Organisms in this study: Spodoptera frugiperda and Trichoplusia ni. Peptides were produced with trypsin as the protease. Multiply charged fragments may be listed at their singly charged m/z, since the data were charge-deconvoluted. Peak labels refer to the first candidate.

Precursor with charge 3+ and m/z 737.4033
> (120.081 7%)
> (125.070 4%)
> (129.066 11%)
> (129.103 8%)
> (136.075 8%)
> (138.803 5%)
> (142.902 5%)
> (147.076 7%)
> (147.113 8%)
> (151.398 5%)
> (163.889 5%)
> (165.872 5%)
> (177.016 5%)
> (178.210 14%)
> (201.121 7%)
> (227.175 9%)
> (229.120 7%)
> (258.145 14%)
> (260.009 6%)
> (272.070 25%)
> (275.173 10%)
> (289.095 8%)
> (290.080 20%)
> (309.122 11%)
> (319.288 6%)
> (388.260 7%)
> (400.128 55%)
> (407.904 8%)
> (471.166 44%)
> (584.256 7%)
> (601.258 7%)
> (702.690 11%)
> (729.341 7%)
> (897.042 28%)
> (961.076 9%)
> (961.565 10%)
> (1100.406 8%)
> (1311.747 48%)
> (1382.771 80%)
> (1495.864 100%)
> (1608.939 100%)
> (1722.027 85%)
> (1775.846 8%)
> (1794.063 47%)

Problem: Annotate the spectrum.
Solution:
y13+ 1495.86
y14+ 1608.94
y15+ 1722.03
y12+ 1382.77
b3-H2O+ 400.13
y11+ 1311.75
b4-H2O+ 471.17
y16++ 897.04
b2-H2O+ 272.07
b2+ 290.08
y2-NH3+ 258.15
y2+ 275.17
internal-LI 227.18
y17++ 961.08
y1+ 147.11
y1-H2O+ 129.10
internal-C[+57.0215]Q 289.10
y3+ 388.26
b5-H2O+ 584.26

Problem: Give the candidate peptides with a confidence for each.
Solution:
  EC[+57.0215]QALILAPTRELAQQIQK - 0.99